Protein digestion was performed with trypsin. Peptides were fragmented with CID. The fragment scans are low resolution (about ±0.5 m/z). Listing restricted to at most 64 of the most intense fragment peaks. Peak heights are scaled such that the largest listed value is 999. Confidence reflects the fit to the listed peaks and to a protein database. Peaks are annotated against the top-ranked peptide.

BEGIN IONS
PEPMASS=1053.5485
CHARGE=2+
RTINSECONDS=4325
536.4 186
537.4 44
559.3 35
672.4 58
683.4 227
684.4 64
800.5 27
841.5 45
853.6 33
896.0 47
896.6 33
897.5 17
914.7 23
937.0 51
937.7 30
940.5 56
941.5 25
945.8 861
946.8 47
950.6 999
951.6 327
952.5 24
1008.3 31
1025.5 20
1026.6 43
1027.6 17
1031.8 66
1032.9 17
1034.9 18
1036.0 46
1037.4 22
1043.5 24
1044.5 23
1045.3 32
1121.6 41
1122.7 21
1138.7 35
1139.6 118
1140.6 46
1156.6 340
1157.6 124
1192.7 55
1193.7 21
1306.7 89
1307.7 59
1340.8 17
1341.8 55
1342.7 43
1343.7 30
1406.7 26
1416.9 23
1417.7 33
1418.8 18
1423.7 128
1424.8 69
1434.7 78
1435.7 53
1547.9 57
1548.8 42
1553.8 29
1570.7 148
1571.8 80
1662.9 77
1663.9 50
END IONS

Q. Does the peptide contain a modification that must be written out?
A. No modification to report.

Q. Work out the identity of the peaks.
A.
536.4 y4
683.4 y5
853.6 y7
950.6 y8
1192.7 y10
1306.7 y11
1434.7 y12
1547.9 y13
1662.9 y14
896.0 y15 2+
945.8 y16 2+
559.3 b5
672.4 b6
800.5 b7
1043.5 b9
1156.6 b10
1423.7 b13
1570.7 b14
1417.7 y12-NH3
897.5 b8-NH3
1025.5 b9-H2O
1026.6 b9-NH3
1138.7 b10-H2O
1139.6 b10-NH3
1406.7 b13-NH3
1553.8 b14-NH3
537.4 y4 M+1
684.4 y5 M+1
951.6 y8 M+1
1027.6 b9-NH3 M+1
1140.6 b10-NH3 M+1
1157.6 b10 M+1
1193.7 y10 M+1
1307.7 y11 M+1
1418.8 y12-NH3 M+1
1424.8 b13 M+1
1435.7 y12 M+1
1548.8 y13 M+1
1571.8 b14 M+1
1663.9 y14 M+1

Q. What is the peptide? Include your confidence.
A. TDVKDIQNEIPGLFPYTR [very strong, 99%]

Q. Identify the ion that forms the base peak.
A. m/z 950.6 is assigned as y8, that is, the last 8 residues (PGLFPYTR), charge 1+.

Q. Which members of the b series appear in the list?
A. b5, b6, b7, b9, b10, b13 and b14.